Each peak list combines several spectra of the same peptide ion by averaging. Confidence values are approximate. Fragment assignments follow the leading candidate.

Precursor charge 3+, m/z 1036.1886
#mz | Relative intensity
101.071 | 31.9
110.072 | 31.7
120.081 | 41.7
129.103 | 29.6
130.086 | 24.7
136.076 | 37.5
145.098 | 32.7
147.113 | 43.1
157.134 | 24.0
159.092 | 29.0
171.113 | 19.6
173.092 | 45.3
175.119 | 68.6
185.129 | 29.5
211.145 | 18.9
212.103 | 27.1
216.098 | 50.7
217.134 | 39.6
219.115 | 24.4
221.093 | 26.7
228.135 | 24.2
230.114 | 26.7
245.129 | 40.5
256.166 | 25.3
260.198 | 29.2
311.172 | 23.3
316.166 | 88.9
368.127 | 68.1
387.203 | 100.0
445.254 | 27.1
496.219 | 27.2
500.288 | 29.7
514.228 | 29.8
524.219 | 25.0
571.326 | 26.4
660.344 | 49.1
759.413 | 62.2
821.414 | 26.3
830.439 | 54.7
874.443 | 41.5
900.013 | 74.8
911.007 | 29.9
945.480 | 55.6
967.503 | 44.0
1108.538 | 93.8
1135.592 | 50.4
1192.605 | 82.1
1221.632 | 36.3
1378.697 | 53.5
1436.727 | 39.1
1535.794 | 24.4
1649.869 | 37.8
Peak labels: 101.07 is Q immonium | 136.08 is Y immonium | 175.12 is y1 | 221.09 is b2 | 368.13 is b3 | 445.25 is y4 | 496.22 is a5 | 524.22 is b5 | 660.34 is y6 | 759.41 is y7 | 874.44 is y8 | 945.48 is y9 | 1108.54 is y10 | 1221.63 is y11 | 1436.73 is y13 | 1535.79 is y14
Match: GYM(ox)VGPN(deam)GPVN(deam)LQIIVSQLYADVSQGNVR (90%)
From protein: Uncharacterized lipoprotein YajG (yajG, P0ADA5)
Taxon: Escherichia coli
Order not shown by the fragments: G1-Y2, V4-G5, P6-I15, S17-Q18, S24-Q25, G26-V28

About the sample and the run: The sample derives from Escherichia coli. Fragmentation technique: HCD.